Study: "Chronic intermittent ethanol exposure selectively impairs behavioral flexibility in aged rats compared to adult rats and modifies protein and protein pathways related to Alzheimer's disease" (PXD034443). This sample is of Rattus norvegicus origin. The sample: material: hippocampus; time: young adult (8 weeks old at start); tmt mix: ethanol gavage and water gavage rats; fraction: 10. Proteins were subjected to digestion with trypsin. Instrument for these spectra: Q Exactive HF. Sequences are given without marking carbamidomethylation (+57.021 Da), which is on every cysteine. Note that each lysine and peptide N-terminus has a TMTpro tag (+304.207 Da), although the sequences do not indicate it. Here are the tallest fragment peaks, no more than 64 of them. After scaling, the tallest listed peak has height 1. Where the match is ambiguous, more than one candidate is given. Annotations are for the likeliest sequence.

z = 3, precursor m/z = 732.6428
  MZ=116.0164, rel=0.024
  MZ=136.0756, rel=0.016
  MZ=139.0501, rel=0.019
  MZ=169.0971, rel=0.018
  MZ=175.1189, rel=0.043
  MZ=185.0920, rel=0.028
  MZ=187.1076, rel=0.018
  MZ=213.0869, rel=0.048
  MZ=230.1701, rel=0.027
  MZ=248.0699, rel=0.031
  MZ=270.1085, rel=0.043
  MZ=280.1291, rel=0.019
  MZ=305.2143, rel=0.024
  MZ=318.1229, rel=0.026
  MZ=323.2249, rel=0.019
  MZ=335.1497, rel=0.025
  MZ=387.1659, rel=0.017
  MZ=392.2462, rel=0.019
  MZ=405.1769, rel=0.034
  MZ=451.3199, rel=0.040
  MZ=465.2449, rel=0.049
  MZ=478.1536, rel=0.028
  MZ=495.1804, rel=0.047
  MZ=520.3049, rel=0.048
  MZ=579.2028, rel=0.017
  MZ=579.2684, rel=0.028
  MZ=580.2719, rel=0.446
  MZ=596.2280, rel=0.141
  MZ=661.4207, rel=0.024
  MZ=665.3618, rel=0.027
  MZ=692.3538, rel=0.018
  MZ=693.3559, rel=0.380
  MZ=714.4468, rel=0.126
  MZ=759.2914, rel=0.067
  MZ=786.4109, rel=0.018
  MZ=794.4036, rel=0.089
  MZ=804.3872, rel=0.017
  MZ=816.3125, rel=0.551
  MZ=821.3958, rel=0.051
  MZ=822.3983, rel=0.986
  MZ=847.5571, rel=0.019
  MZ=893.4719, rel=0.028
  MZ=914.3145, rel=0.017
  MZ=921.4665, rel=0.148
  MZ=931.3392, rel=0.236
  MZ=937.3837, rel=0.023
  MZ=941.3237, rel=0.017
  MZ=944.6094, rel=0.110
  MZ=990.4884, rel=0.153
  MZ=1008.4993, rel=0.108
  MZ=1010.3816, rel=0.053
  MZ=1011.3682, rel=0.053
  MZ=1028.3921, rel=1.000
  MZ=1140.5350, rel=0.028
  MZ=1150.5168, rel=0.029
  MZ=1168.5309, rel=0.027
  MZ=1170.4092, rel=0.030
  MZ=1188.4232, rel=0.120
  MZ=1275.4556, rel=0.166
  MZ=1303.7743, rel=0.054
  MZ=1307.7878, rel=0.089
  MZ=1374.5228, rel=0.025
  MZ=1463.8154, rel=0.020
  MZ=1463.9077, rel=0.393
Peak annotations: 175.1189 -> y1 +R, 335.1497 -> y2 +C, 495.1804 -> y3 +C, 596.2280 -> y4 +T, 759.2914 -> y5 +Y, 816.3125 -> y6 +G, 931.3392 -> y7 +D, 1028.3921 -> y8 +P, 1188.4232 -> y9 +C, 1275.4556 -> y10 +S, 1374.5228 -> y11 +V, 465.2449 -> b1 +C, 580.2719 -> b2 +D, 693.3559 -> b3 +L, 822.3983 -> b4 +E, 921.4665 -> b5 +V, 1008.4993 -> b6 +S, 1168.5309 -> b7 +C, 318.1229 -> y2-NH3, 478.1536 -> y3-NH3, 579.2028 -> y4-NH3, 914.3145 -> y7-NH3, 1010.3816 -> y8-H2O, 1011.3682 -> y8-NH3, 1170.4092 -> y9-H2O, 804.3872 -> b4-H2O, 990.4884 -> b6-H2O, 1150.5168 -> b7-H2O, 665.3618 -> a3, 794.4036 -> a4, 893.4719 -> a5, 1140.5350 -> a7, 169.0971 -> internal VS-H2O, 185.0920 -> internal PD-CO, 187.1076 -> internal VS, 213.0869 -> internal PD, 248.0699 -> internal SC, 270.1085 -> internal PDG, 136.0756 -> immonium Y, 305.2143 -> tag ion
Sequence: CDLEVSCPDGYTCCR (99%)
Chemical formula: C81[13C]7H139N23[15N]2O32S4
Monoisotopic mass: 2194.9076 Da
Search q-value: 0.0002
Protein match: Progranulin (Grn, P23785)
Residues: 281-295
Order taken from the database: none